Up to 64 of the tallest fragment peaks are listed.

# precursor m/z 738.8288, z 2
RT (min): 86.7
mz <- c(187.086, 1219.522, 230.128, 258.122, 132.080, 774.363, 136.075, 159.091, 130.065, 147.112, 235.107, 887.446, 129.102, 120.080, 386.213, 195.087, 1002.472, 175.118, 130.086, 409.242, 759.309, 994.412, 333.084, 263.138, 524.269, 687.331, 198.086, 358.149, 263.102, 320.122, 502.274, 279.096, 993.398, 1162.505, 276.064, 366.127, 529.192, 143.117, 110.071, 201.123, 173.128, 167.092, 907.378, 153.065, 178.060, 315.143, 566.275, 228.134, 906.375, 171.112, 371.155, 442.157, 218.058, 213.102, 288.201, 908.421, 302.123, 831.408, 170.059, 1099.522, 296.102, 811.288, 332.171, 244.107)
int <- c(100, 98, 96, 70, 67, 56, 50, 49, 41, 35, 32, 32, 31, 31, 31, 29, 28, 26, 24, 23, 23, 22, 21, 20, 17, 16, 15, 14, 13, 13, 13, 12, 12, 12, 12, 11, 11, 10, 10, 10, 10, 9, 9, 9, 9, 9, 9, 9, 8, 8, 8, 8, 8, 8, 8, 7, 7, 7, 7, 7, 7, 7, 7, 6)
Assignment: AWGC[Carbamidomethyl]DLSYDYVK, secure
Formula: C67H93N15O21S; Precursor mass error: +2.7 ppm; Intensity explained: 54%; Cleavages seen: 9 of 11; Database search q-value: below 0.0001; Neutral mass: 1475.643 Da
Annotated peaks: 129.102 y1-H2O, 130.086 y1-NH3, 136.075 imm. Y, 147.112 y1, 159.091 imm. W, 173.128 int. LS-CO, 201.123 int. LS, 218.058 int. GC[Carbamidomethyl], 230.128 a2, 244.107 int. WG, 258.122 b2, 263.138 int. YV, 276.064 int. C[Carbamidomethyl]D, 279.096 int. YD, 315.143 b3, 333.084 int. GC[Carbamidomethyl]D, 366.127 int. SYD, 409.242 y3, 442.157 int. YDY, 524.269 y4, 529.192 int. SYDY, 687.331 y5, 774.363 y6, 887.446 y7, 1002.472 y8, 1162.505 y9, 1219.522 y10

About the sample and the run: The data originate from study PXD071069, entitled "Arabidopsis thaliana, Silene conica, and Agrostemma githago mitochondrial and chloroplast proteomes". Sample details: organism: Arabidopsis thaliana; strain: Col-0; material: purified chloroplasts from rosette leaves; time: about 9 weeks after sowing; medium: potting mix, short day (10 h light); extract: PreOmics iST lysis, S-trap tryptic digest. Proteolysis: trypsin. Instrument used: Q Exactive HF. Fragmentation used: HCD.